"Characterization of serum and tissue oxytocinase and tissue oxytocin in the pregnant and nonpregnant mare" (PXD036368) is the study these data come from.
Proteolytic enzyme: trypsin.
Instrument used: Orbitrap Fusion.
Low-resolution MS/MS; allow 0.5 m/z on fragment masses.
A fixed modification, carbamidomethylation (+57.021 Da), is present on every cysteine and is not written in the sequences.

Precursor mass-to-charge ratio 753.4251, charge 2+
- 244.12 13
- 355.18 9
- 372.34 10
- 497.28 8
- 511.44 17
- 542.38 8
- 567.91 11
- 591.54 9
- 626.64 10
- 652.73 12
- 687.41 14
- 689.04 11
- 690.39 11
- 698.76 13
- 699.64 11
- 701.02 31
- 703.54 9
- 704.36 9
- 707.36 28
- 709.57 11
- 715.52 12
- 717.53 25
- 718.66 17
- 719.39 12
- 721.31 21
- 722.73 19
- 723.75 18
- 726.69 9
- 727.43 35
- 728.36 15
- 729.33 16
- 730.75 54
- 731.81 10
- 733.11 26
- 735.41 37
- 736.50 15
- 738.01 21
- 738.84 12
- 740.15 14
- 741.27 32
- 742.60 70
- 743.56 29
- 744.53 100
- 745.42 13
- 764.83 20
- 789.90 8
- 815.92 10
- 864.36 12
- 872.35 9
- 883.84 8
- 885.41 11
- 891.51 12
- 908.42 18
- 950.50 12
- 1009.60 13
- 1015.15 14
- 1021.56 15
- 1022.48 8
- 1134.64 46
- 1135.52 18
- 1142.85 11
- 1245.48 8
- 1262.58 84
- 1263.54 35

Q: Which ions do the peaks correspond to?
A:
744.53,p-H2O++
1262.58,b11
1134.64,b10
1263.54,b11 iso1
1135.52,b10 iso1
908.42,b8
1021.56,b9
1009.60,y9
244.12,y2
690.39,b6-H2O
372.34,y3
497.28,b4
1022.48,b9 iso1

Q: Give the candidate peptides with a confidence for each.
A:
1) RPNEPNSILLQPK - 99%